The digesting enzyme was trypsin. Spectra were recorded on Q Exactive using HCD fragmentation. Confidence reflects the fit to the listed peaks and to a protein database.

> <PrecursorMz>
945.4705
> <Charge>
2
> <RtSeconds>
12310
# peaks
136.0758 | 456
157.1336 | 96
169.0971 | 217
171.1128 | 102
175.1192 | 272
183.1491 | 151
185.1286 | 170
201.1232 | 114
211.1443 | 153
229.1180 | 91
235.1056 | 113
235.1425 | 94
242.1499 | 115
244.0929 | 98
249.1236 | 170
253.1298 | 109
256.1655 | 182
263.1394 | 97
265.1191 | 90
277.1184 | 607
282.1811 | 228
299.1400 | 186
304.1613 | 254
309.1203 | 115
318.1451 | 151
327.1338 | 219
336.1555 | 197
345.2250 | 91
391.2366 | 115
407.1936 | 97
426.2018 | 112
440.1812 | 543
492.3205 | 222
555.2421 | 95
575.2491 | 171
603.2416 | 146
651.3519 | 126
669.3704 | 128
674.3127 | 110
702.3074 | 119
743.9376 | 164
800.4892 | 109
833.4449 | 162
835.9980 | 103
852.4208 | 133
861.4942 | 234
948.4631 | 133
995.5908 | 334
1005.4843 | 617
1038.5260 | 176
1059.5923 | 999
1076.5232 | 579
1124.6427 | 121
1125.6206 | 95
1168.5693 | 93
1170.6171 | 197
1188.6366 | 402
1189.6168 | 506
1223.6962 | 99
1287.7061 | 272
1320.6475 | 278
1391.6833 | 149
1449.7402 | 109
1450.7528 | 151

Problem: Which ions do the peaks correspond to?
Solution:
391.2366  y3+
651.3519  y5+
861.4942  y7+
1059.5923  y9+
1188.6366  y10+
1287.7061  y11+
1450.7528  y12+
277.1184  b2+
440.1812  b3+
603.2416  b4+
702.3074  b5+
995.5908  y9-CH4SO+
1124.6427  y10-CH4SO+
1170.6171  y10-H2O+
1223.6962  y11-CH4SO+
249.1236  a2+
575.2491  a4+
426.2018  internal YYV
555.2421  internal EYYV
136.0758  imm. Y

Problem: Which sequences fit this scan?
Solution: FEYYVEPTPIM(+15.99)LPFK
Chance of being right: 0.98

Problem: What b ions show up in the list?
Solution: b2, b3, b4 and b5.

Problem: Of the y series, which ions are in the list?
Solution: y3, y5, y7, y9, y10, y11 and y12.

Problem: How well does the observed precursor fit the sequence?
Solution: From the calculated m/z, 945.4733, an error of -3.0 ppm follows.

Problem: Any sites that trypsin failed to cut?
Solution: No missed cleavages.